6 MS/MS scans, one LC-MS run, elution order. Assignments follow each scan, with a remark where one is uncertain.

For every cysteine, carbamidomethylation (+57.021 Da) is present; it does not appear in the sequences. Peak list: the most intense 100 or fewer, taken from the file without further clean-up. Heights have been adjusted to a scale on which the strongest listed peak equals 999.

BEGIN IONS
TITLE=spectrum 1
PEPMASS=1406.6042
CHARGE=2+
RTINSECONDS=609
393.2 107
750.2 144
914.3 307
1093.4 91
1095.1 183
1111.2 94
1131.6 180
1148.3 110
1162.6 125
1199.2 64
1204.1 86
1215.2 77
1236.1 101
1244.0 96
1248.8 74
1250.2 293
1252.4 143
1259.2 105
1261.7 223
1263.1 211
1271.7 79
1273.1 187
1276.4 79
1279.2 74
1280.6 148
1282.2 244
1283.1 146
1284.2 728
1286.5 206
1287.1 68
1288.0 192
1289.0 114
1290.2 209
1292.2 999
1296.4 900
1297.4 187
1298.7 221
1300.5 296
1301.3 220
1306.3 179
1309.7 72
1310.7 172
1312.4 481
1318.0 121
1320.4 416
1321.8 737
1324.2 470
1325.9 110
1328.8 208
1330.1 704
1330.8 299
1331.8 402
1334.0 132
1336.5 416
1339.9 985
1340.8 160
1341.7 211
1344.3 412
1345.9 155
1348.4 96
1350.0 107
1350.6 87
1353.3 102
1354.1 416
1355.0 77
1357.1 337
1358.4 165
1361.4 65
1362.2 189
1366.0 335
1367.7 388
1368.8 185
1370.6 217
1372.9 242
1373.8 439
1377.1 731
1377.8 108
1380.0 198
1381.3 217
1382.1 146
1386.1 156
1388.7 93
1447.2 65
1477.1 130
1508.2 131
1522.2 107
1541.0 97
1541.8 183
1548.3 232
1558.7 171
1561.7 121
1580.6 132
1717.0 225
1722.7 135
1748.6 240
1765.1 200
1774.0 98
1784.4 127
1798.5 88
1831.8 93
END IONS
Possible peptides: no reliable match

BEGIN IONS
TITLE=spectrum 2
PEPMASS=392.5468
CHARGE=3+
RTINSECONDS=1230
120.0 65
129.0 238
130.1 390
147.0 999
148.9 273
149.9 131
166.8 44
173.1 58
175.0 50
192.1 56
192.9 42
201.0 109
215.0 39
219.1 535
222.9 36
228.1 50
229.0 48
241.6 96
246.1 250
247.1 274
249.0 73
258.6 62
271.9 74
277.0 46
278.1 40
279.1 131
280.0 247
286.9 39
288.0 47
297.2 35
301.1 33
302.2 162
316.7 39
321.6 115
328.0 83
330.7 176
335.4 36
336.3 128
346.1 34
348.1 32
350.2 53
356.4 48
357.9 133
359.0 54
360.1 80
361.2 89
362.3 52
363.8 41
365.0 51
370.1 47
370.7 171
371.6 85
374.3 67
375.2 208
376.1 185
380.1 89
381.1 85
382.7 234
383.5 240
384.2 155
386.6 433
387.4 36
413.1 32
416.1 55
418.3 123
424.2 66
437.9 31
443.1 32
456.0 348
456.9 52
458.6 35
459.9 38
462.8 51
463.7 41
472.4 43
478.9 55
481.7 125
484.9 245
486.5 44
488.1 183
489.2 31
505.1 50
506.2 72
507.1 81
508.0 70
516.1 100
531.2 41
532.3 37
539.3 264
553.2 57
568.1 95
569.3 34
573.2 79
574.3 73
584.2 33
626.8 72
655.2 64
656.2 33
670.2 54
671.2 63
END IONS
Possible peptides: {"KESDLSGAQIK": "15%", "GDSTNVDKLVK": "10%", "anything else": "75%"}
More than one sequence is compatible with the scan.
Fragment ions (first sequence): b(2)++ or y(1)-NH3 at 130.1, y(1) at 147.0, y(6)++ at 302.2, b(6)++ at 330.7, parent-H2O+++ at 386.6, b(5) at 573.2

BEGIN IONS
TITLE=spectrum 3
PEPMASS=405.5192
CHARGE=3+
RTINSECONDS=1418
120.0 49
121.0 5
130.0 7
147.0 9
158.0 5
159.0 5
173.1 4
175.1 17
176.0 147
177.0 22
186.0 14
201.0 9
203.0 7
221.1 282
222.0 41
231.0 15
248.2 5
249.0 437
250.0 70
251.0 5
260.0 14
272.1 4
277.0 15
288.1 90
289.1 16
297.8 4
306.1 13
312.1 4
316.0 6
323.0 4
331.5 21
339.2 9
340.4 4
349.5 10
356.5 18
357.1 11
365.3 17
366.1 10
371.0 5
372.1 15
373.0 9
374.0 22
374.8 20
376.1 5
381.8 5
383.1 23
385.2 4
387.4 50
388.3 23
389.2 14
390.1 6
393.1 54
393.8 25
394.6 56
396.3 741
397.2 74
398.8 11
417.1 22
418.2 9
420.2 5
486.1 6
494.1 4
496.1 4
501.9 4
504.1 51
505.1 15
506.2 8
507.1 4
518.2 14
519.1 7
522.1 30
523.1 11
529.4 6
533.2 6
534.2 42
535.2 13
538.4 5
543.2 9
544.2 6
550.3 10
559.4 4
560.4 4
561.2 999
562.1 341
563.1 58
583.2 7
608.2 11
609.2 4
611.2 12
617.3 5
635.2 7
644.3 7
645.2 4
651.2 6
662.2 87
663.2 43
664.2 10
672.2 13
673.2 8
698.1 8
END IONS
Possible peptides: none found

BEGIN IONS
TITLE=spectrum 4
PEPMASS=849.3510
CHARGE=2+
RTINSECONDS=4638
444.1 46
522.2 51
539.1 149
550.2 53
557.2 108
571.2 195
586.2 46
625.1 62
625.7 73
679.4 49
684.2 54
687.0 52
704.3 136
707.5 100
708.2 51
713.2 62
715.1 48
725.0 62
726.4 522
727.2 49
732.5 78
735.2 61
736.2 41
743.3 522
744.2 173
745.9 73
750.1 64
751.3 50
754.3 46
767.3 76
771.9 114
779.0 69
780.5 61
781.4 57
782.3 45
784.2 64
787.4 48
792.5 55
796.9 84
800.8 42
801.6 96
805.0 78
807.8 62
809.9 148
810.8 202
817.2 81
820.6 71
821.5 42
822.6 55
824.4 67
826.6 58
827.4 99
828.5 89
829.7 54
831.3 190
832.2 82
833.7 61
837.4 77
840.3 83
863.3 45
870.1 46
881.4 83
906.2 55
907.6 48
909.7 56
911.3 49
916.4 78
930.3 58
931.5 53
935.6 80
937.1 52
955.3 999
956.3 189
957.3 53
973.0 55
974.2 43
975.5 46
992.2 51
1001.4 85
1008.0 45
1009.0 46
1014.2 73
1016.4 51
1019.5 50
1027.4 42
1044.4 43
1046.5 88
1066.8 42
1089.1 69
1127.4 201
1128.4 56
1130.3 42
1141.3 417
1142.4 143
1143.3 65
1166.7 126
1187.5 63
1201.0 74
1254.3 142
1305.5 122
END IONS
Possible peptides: no confident match

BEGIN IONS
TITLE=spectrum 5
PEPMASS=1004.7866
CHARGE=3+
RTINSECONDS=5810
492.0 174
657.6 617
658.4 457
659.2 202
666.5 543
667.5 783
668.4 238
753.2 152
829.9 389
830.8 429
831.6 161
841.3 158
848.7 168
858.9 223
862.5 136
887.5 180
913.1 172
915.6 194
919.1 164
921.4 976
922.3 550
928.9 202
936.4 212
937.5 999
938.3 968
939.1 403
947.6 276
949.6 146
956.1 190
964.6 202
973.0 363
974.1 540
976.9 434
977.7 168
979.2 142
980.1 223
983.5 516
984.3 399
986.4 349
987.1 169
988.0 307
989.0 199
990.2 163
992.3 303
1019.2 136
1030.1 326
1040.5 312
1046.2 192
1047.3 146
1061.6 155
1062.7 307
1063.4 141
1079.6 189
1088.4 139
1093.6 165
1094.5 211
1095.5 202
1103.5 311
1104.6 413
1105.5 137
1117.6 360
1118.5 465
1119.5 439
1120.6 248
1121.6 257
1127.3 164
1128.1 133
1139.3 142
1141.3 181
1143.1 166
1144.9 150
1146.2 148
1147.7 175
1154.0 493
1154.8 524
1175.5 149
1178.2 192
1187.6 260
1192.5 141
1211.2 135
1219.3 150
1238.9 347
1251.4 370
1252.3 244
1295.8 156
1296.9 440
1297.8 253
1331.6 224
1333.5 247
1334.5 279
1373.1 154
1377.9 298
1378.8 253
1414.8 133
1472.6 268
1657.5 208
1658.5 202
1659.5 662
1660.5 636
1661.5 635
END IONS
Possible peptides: no peptide assigned

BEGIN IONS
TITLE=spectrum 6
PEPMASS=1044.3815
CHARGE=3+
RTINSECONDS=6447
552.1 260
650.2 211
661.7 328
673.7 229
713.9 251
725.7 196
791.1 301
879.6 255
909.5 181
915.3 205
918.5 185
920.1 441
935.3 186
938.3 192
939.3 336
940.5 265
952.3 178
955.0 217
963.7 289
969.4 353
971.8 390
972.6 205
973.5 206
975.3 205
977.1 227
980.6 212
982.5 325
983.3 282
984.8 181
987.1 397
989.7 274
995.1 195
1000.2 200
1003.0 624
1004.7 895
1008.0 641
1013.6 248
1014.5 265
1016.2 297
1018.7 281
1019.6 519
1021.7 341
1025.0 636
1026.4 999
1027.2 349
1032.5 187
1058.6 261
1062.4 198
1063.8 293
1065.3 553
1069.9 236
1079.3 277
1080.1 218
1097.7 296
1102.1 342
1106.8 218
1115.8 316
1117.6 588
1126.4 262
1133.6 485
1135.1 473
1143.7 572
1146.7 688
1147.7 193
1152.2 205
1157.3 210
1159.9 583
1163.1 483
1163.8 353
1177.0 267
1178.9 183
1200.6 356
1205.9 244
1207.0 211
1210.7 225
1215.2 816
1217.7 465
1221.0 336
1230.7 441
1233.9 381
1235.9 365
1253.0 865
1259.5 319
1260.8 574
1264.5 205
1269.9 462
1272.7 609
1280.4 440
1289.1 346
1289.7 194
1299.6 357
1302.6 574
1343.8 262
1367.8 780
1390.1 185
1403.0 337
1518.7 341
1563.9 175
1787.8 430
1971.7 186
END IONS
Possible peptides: unassigned

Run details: The protease used was trypsin. The fragmentation method was CID. Expect fragment mass errors of up to 0.5 m/z.